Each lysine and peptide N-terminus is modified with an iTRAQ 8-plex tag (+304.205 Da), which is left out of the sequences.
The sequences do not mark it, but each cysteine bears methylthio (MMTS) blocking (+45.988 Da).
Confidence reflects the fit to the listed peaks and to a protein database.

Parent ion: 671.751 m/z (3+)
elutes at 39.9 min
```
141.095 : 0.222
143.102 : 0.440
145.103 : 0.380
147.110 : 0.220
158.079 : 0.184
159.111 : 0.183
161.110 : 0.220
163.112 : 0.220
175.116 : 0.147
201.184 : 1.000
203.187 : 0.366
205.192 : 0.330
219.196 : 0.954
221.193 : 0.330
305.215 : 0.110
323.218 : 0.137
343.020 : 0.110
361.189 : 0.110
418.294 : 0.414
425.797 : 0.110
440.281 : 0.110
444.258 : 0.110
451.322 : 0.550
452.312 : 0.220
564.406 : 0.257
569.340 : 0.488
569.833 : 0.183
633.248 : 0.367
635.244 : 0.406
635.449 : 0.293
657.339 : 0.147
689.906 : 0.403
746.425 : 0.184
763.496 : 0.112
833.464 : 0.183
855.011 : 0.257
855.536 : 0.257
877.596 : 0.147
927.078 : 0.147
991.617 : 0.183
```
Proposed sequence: LKGDDLQAIK
Match confidence: 0.99
Not ruled out: none in contention
PTMs: only the fixed ones
Intensity explained: 26%
Cleavages seen: 8 of 9
Peak identities:
305.215 → whole tag
418.294 → b1
425.797 → b2^2+
451.322 → y1
564.406 → y2
569.340 → b5^2+
635.449 → y3
689.906 → b7^2+
763.496 → y4
991.617 → y6

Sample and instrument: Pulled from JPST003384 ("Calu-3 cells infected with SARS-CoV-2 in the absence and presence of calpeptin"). Sample species: Homo sapiens. Digestion of the proteins employed trypsin. The instrument in this experiment was TripleTOF 5600.